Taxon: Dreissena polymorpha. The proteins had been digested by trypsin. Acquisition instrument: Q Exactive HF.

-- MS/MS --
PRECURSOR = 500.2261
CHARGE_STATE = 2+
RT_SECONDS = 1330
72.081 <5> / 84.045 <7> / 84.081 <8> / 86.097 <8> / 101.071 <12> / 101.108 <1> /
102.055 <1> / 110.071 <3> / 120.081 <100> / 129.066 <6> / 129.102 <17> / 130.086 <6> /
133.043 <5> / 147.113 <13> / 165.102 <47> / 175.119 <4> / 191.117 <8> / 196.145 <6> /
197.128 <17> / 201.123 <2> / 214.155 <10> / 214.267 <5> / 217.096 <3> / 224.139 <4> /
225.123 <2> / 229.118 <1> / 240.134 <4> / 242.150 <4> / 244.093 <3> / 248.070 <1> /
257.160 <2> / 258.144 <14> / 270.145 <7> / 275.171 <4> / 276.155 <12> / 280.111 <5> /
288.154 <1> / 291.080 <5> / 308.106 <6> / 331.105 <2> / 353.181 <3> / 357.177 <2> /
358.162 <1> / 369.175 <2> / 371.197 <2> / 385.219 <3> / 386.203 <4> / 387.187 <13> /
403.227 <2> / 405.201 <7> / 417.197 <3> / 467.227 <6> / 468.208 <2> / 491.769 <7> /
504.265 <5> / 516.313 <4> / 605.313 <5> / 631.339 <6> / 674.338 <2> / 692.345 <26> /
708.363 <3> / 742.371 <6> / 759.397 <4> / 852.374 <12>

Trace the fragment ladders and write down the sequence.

Taking the precursor at m/z 500.2261 with its charge of 2+, we get a neutral mass of 998.438 Da.

The y ladder begins at 19.018 (water plus a proton) and is read from the C-terminus:
y1 147.113: +128.095 = K
y2 276.155: +129.042 = E
y3 405.201: +129.046 = E
y4 504.265: +99.064 = V
y5 605.313: +101.048 = T
y6 692.345: +87.032 = S
y7 852.374: +160.029 = C(+57.02)
Taking the last y ion from MH+ leaves 147.07 = F

This spectrum was matched to FC(cam)STVEEK, which has a computed mass of 998.438 Da.

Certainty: near certain, 99%
Peak identities:
mz,ion
72.081,Imm-V
84.045,Imm-E-H2O
84.081,Imm-K-NH3
101.108,Imm-K
102.055,Imm-E
120.081,Imm-F
129.102,y1-H2O
130.086,y1-NH3
133.043,Imm-C(cam)
147.113,y1
201.123,int. TV
229.118,int. VE
248.070,int. C(cam)S
258.144,y2-H2O
270.145,int. STV-H2O
276.155,y2
280.111,a2
288.154,int. STV
308.106,b2
358.162,int. VEE
387.187,y3-H2O
405.201,y3
417.197,int. STVE
504.265,y4
605.313,y5
674.338,y6-H2O
692.345,y6
852.374,y7